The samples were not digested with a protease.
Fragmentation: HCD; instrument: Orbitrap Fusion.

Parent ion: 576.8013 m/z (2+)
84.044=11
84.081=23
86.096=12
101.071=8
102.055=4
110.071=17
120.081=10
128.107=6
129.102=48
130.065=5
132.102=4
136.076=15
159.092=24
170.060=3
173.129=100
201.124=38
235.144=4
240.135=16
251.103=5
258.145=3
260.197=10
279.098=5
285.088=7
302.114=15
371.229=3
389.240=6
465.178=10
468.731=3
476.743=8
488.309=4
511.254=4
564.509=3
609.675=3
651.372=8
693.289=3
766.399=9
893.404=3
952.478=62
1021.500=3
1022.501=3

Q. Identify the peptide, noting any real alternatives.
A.
1. TVWDYVEKI 99%

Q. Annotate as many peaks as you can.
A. immonium E-H2O = 84.044; immonium K-NH3 = 84.081; immonium L/I = 86.096; immonium E = 102.055; y1 = 132.102; immonium Y = 136.076; immonium W = 159.092; a2 = 173.129; b2 = 201.124; int(EK-H2O) = 240.135; int(DY-CO) = 251.103; int(EK) = 258.145; y2 = 260.197; int(DY) = 279.098; int(WD) = 302.114; y3-H2O = 371.229; y3 = 389.240; int(WDY) = 465.178; y7++ = 476.743; y4 = 488.309; b8++ = 511.254; y5 = 651.372; y6 = 766.399; b7 = 893.404; y7 = 952.478; b8 = 1021.500; b8 iso1 = 1022.501

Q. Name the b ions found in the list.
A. b2, b7 and b8.

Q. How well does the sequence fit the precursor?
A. The error is +1.5 ppm, given a calculated m/z of 576.8004.

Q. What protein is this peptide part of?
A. PHD finger protein 3 (PHF3, Q92576), residues 1253 to 1261.

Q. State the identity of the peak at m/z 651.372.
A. m/z 651.372 is assigned as y5, that is, the last 5 residues (YVEKI), charge 1+.